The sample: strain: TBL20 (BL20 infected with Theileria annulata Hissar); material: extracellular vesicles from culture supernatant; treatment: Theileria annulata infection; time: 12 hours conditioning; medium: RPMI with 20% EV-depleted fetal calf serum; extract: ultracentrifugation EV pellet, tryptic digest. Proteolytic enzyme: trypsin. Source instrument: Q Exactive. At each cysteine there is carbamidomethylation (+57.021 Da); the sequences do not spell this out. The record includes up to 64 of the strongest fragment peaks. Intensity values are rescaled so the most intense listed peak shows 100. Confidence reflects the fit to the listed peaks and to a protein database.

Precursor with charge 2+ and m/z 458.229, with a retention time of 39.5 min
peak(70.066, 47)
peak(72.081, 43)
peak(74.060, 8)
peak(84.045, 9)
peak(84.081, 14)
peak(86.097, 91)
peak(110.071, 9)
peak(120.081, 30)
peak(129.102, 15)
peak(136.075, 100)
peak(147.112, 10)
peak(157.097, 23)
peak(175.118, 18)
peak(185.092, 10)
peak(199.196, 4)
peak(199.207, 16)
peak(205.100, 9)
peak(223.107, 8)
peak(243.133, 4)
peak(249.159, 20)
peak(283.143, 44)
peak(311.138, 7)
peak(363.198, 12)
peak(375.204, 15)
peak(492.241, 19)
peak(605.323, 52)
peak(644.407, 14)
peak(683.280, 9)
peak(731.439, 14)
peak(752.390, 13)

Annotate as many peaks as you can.
175.12 y1 +R
363.20 y3 +TS
492.24 y4 +E
605.32 y5 +L
752.39 y6 +F
311.14 b2 +YF
283.14 a2
243.13 internal LE
74.06 T immonium
84.05 E-H2O immonium
86.10 L/I immonium
120.08 F immonium
136.08 Y immonium

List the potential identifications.
YFLETSR
How sure: confident
Next best: nothing close

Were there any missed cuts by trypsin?
It has none.

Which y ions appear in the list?
y1, y3, y4, y5 and y6.

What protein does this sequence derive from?
Uncharacterized protein (LOC100337390, A0AAA9RZT1), residues 898 to 904; it is shared, with other genes numbering 7.